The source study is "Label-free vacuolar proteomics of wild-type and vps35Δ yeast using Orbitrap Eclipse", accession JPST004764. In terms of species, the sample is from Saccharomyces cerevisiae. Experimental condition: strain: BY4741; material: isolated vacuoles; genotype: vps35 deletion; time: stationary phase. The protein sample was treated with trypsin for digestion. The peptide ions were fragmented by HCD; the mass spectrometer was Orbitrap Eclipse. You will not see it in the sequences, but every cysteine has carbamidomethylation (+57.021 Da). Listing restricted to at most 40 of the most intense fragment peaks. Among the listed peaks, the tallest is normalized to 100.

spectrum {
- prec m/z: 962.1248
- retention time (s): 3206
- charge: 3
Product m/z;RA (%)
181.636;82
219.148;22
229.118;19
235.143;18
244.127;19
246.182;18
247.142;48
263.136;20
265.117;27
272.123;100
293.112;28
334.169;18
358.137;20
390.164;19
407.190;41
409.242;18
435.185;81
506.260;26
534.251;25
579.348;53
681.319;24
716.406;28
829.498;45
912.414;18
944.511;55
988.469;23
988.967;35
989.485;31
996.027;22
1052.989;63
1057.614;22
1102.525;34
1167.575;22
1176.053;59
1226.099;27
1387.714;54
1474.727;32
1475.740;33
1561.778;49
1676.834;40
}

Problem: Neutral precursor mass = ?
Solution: From (m/z − 1.00728) × 3 we get 2883.353 Da.

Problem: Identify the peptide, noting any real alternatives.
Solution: AAEYVFVENNADSSSNEIDLHGLYVK
Estimated confidence: 99%

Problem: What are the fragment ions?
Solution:
219.15  internal VF-CO
229.12  internal VE
235.14  internal YV-CO
244.13  a3+
246.18  y2+
247.14  internal VF
263.14  internal YV
265.12  internal EY-CO
272.12  b3+
293.11  internal EY
358.14  internal ENN
407.19  a4+
409.24  y3+
435.19  b4+
506.26  a5+
534.25  b5+
579.35  y5+
681.32  b6+
716.41  y6+
829.50  y7+
944.51  y8+
988.47  y18++
988.97  y18++ iso1
1052.99  y19++
1057.61  y9+
1102.53  y20++
1176.05  y21++
1387.71  y12+
1474.73  y13+
1475.74  y13+ iso1
1561.78  y14+

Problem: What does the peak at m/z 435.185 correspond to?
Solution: Identity of m/z 435.185: b4+ - the first 4 residues (AAEY), charge 1+.

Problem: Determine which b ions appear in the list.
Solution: b3, b4, b5 and b6.

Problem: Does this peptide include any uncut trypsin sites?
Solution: The peptide contains none.

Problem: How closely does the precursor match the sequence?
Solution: Using the theoretical m/z of 962.1260, one obtains an error of -1.3 ppm.